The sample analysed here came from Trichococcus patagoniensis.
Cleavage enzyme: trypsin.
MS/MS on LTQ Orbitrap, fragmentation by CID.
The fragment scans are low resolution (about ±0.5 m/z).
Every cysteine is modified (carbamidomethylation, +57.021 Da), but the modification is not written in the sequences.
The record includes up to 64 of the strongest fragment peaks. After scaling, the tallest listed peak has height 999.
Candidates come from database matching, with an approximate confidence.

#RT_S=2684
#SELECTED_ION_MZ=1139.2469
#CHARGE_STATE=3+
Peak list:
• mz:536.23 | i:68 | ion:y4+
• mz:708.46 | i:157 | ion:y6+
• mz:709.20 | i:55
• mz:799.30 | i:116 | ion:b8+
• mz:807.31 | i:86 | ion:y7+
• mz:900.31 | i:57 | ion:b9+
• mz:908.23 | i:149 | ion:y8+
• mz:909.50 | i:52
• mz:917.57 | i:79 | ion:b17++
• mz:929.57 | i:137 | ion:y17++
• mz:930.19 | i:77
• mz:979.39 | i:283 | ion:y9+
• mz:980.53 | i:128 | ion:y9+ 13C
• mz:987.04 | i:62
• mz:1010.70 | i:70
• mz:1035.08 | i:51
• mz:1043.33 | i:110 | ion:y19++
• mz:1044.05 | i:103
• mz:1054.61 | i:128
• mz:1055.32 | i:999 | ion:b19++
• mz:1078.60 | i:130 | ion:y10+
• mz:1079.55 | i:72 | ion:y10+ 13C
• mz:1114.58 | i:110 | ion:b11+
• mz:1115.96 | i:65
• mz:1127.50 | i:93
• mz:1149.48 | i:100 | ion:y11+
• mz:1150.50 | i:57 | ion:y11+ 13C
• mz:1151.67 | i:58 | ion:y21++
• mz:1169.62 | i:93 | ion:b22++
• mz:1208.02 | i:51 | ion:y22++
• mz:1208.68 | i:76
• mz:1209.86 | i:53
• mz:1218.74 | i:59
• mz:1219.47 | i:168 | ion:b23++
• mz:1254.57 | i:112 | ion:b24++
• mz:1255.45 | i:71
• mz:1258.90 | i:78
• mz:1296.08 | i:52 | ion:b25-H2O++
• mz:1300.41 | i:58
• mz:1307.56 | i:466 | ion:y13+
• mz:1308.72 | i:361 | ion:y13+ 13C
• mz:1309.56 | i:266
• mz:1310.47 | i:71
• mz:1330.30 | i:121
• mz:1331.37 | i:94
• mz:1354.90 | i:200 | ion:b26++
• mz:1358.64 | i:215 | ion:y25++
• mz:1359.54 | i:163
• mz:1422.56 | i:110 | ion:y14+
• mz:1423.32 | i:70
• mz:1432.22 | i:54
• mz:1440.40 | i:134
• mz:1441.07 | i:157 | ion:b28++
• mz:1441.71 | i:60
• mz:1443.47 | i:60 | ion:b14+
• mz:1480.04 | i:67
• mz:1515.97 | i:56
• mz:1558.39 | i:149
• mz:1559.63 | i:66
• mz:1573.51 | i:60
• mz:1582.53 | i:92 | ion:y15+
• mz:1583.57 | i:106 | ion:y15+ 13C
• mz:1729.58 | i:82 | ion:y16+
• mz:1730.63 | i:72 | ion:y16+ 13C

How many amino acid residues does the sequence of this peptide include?
The peptide is 32 residues long.

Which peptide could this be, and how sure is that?
1. ASLDANKVTTLTDIDKFCDGTAVATVGDLTFR, very strong